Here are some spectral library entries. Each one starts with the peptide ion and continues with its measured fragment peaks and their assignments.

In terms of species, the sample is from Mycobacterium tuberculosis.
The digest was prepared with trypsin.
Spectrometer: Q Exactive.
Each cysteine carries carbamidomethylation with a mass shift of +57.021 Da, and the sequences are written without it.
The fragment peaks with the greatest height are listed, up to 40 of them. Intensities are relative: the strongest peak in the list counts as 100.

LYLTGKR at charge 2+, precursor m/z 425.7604
100.05 <100%>
110.02 <6%>
110.07 <8%>
129.10 <26%>
130.09 <8%>
131.79 <6%>
133.09 <17%>
136.07 <7%>
136.08 <62%> = immonium Y
144.08 <7%>
157.13 <6%>
169.10 <6%>
175.12 <32%> = y_1
186.12 <8%> = internal-GK
197.13 <8%>
214.12 <13%>
215.29 <31%>
249.16 <67%> = a_2
277.16 <24%> = b_2
278.10 <9%>
295.12 <49%>
303.18 <9%>
327.20 <9%>
360.23 <9%> = y_3
375.06 <6%>
402.25 <8%>
407.17 <10%>
408.24 <29%>
461.28 <36%> = y_4
518.27 <7%>
539.31 <17%>
574.37 <64%> = y_5
681.39 <7%>
737.42 <21%> = y_6
Confidence in the match: 99%